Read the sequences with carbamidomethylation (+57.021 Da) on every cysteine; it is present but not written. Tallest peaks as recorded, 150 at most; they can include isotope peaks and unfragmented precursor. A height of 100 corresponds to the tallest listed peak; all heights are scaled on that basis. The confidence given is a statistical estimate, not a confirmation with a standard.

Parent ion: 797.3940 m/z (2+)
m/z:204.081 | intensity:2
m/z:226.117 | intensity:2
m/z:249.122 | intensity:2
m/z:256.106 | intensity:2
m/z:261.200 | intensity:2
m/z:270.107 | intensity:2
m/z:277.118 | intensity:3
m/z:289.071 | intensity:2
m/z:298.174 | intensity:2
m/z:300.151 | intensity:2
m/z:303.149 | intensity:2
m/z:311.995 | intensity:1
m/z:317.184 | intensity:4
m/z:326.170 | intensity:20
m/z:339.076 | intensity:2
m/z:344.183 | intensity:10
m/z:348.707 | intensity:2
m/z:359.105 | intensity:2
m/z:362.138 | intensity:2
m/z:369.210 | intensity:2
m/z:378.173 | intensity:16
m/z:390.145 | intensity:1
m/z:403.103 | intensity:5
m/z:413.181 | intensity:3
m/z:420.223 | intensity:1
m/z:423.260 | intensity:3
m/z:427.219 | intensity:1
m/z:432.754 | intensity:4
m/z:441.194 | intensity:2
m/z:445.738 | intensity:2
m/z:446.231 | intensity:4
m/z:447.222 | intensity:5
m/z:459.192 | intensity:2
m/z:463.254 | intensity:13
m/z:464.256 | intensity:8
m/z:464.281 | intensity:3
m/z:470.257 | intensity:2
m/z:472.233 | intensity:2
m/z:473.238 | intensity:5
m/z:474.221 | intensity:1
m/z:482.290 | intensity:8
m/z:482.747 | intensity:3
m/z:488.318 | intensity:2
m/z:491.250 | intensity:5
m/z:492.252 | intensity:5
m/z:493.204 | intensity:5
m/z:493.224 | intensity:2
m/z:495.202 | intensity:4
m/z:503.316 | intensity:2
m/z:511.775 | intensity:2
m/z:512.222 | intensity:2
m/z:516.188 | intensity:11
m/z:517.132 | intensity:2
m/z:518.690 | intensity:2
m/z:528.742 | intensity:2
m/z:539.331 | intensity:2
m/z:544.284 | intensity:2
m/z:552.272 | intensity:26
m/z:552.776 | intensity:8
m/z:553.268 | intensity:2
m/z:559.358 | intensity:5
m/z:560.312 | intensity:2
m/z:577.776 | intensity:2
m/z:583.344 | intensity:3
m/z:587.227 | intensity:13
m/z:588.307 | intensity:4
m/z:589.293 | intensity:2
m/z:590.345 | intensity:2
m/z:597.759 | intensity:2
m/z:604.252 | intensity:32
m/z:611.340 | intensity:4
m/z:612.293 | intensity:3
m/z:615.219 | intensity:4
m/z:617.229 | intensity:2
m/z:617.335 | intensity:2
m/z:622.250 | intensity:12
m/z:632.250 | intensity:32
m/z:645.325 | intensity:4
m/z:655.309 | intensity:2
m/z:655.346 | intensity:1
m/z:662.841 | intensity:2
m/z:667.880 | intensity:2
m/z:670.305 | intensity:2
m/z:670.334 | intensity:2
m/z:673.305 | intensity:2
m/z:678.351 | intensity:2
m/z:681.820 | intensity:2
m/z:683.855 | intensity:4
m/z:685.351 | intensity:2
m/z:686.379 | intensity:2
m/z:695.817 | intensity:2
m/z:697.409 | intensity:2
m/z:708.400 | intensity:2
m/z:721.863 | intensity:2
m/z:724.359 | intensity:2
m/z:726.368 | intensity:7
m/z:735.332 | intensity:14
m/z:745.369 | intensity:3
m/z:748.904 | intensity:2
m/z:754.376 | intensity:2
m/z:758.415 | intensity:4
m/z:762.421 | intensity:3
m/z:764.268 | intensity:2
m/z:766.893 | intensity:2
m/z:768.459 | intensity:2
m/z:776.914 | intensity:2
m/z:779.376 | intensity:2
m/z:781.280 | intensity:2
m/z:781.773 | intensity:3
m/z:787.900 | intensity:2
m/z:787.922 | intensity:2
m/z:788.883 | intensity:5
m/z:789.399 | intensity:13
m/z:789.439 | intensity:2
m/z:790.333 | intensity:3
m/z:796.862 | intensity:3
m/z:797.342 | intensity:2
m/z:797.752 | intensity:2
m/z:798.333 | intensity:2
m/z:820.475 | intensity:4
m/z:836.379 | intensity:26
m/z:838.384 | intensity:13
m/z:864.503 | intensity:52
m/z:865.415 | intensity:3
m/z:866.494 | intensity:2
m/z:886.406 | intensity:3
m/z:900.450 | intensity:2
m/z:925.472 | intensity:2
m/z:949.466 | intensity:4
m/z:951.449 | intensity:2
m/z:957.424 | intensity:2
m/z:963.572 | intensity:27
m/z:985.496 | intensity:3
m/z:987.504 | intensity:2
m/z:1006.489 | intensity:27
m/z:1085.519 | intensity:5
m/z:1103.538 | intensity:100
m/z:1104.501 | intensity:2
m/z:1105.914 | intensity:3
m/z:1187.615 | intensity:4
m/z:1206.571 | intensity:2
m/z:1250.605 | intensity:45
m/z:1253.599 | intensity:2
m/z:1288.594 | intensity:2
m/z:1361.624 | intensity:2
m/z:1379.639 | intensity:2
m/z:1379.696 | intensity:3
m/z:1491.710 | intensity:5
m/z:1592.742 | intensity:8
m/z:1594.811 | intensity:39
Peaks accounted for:
y4	493.204
y5	622.250
y6	735.332
y7	836.379
y8	949.466
y9	1006.489
y10	1103.538
y10^2+	552.272
y11	1250.605
y12	1379.639
b3	344.183
b4	491.250
b5	588.307
b6	645.325
b7	758.415
y10-H2O	1085.519
y12-H2O	1361.624
y12-NH3^2+	681.820
b3-H2O	326.170
b4-H2O	473.238
a4	463.254
parent-NH3^2+	788.883
EF-CO internal	249.122
EF internal	277.118
PGIT internal	369.210
PGITLE internal	611.340
a4 13C	464.256
y10^2+ 13C	552.776
Assignment: LTEFPGITLEDCAK 99%
Modifications: only the fixed ones | Elemental formula: C70H112N16O24S | Monoisotopic mass: 1592.7756 Da | Intensity explained: 41% | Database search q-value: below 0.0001 | Residues whose order the peaks leave open: L1-T2, D11-K14

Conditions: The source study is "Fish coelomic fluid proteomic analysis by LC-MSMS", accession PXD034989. Proteolytic enzyme: trypsin. These spectra were measured on timsTOF Pro.